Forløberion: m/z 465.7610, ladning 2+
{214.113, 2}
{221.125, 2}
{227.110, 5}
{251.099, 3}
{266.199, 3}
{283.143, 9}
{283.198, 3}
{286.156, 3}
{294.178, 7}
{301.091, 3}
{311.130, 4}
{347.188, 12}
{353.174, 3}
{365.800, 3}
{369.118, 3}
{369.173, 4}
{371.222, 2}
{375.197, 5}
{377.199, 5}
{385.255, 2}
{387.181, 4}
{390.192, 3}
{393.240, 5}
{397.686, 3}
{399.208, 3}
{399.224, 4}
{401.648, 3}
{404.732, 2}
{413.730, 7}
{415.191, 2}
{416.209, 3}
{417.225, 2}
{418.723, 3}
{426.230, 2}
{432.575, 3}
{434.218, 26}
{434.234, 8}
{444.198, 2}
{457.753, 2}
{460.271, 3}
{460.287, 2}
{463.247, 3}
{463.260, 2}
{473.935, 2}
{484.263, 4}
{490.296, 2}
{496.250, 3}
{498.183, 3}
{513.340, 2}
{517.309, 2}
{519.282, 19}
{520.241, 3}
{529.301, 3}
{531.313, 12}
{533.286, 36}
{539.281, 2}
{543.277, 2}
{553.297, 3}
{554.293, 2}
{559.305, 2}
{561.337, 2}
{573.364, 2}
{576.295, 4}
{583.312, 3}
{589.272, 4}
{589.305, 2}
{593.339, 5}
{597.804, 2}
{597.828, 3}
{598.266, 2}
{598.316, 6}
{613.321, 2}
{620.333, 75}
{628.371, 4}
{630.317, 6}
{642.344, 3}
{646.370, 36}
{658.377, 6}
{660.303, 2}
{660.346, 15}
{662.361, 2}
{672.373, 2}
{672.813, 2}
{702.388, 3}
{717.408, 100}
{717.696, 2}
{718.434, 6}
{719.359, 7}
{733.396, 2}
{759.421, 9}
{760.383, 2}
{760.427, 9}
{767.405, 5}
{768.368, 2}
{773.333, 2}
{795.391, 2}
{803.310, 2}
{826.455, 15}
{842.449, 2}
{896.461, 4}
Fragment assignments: 377.199: y_3, 434.218: y_4, 533.286: y_5, 646.370: y_6, 717.408: y_7, 416.209: y_4-H2O, 371.222: int. LVGT, 387.181: int. VGTE
Candidates, best first:
1. NVALVGTEK (0.99)
Mods: none | Error: -11.5 ppm | Bonds covered: 5 of 8 | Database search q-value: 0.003 | Neutral mass: 929.507 Da | Residues whose order the peaks leave open: N1-V2, T7-K9

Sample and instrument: Peptides were generated by digestion with trypsin.